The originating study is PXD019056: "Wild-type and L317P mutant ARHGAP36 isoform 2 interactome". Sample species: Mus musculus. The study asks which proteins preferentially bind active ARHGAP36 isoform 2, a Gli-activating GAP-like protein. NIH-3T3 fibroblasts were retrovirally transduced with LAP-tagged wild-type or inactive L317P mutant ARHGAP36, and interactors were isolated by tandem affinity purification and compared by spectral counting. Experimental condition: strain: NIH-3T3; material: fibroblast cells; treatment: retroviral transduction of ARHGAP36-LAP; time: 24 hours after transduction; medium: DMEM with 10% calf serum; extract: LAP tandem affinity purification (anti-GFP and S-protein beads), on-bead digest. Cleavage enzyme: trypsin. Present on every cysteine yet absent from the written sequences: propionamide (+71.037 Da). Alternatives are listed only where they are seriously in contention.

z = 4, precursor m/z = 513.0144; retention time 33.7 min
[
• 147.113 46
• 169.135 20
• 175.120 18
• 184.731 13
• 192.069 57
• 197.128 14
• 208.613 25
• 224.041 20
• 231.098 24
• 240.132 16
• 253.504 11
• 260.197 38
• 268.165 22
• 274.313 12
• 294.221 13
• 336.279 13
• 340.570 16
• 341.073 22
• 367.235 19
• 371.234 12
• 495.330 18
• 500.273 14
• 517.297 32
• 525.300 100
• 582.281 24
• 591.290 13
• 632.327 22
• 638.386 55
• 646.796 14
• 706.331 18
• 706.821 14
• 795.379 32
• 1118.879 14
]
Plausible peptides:
1. KPVAELTEEEKYDQELK (99%)
Mods: none
Calculated mass: 2048.0314 Da
Error: -1.4 ppm
Intensity explained: 55%
Bond coverage: 7 of 16
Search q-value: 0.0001
Protein's organism: Mus musculus
Precursor neutral mass: 2048.028 Da
Residues the ladder does not order: K1-E5, T7-E8, E9-Y12, Q14-E15
Fragment assignments: 147.113 (y1); 169.135 (internal PV-CO); 197.128 (internal PV); 231.098 (internal TE); 260.197 (y2); 268.165 (internal PVA); 500.273 (y4-NH3); 517.297 (y4); 525.300 (b5); 582.281 (y9-H2O++); 591.290 (y9++); 632.327 (y5); 638.386 (b6); 706.331 (y11++)